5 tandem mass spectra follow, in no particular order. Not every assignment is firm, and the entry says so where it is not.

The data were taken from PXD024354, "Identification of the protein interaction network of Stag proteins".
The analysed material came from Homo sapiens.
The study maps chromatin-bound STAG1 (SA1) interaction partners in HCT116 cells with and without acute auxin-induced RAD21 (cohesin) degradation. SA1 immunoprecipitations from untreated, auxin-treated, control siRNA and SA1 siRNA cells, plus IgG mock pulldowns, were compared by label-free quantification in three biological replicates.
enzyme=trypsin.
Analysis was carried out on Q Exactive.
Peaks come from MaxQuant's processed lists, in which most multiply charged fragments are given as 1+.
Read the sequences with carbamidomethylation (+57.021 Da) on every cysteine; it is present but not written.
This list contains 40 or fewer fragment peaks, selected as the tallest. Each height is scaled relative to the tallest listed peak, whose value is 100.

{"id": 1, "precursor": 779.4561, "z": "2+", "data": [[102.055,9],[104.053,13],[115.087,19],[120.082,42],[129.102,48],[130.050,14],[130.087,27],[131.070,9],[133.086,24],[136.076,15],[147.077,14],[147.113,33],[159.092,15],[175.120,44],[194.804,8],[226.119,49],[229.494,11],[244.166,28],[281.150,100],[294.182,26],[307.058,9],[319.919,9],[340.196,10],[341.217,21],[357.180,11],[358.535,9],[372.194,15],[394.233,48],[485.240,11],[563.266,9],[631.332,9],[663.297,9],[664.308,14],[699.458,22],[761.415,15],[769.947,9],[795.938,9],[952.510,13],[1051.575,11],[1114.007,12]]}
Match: unidentified

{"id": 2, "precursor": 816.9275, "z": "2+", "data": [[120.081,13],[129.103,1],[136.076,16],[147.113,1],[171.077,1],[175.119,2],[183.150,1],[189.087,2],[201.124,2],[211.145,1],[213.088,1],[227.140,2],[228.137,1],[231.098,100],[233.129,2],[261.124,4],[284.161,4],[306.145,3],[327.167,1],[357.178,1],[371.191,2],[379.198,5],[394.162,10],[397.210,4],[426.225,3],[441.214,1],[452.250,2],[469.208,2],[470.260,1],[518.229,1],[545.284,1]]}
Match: no reliable match

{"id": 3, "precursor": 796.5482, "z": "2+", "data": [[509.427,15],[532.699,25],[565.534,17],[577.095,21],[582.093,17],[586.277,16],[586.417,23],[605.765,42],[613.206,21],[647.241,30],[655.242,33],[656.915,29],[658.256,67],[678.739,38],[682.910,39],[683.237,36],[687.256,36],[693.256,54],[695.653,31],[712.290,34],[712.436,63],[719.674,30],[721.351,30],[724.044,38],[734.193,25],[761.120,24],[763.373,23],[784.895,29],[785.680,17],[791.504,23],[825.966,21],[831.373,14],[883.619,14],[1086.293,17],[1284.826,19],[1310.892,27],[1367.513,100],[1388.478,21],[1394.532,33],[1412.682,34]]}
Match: unidentified

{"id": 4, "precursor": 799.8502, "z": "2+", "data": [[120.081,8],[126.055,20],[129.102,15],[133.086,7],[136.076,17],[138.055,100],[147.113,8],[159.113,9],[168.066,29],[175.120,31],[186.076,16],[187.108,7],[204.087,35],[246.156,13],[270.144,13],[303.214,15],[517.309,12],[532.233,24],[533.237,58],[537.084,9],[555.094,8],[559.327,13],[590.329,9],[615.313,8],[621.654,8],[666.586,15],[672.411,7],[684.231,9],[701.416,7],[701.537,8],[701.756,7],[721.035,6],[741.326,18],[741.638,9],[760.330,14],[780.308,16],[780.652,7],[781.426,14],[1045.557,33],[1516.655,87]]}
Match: unidentified

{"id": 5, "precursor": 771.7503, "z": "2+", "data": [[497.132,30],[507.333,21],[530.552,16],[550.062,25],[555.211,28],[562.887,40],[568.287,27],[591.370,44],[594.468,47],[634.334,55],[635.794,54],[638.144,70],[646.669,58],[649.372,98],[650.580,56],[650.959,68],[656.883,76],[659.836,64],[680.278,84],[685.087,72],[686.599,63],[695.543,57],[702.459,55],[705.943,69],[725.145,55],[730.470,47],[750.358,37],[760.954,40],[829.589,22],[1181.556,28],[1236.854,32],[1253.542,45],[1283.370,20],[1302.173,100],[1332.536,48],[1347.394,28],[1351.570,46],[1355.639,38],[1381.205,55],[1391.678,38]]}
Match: none found